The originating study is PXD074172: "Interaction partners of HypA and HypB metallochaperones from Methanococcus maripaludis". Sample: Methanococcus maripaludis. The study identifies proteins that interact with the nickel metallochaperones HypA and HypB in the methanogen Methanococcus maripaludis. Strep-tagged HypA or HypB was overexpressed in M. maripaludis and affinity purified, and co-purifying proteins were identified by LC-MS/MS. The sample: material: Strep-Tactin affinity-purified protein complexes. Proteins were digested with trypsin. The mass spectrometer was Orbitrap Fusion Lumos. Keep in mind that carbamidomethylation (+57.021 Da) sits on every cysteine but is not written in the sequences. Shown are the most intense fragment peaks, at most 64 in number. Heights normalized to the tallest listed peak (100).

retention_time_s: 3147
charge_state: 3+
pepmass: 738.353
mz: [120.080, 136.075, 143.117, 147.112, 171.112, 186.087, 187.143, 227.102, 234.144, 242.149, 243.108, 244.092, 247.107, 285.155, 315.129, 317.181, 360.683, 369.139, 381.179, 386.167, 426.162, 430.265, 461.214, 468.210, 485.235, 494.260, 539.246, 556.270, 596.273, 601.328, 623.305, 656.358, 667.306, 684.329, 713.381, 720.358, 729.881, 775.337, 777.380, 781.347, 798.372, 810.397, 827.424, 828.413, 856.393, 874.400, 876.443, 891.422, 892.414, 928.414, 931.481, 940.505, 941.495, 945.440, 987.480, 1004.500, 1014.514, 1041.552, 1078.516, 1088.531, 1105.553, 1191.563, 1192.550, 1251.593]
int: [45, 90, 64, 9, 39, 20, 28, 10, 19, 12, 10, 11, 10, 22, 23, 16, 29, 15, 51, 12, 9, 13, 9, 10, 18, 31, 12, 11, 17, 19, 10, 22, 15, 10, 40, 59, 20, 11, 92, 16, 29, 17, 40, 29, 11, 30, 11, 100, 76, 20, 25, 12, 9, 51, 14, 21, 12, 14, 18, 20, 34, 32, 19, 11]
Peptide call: AVANEAGANFYTINGPELM[Oxidation]SK
Probability correct: 0.50
Close rivals: AVANEAGANFYTINGPEIM[Oxidation]SK (confidence 0.50)
Mass alone cannot separate the I and L versions.
Observed mass: 2212.037 Da
Marked peaks for the first candidate:
147.112,y1 +K
234.144,y2 +S
381.179,y3 +M[Oxidation]
494.260,y4 +L
623.305,y5 +E
720.358,y6 +P
360.683,y6²⁺
777.380,y7 +G
891.422,y8 +N
1004.500,y9 +I
1105.553,y10 +T
171.112,b2 +AV
242.149,b3 +A
485.235,b5 +NE
556.270,b6 +A
684.329,b8 +GA
798.372,b9 +N
945.440,b10 +F
317.181,y3-CH4SO
430.265,y4-CH4SO
656.358,y6-CH4SO
713.381,y7-CH4SO
827.424,y8-CH4SO
874.400,y8-NH3
940.505,y9-CH4SO
987.480,y9-NH3
1041.552,y10-CH4SO
1088.531,y10-NH3
1251.593,y11-NH3
856.393,y16-NH3²⁺
468.210,b5-NH3
539.246,b6-NH3
667.306,b8-NH3
781.347,b9-NH3
928.414,b10-NH3
143.117,a2
186.087,internal AN
227.102,internal PE
243.108,internal GAN
244.092,internal NE
285.155,internal VAN
315.129,internal ANE
386.167,internal ANEA
120.080,imm F
136.075,imm Y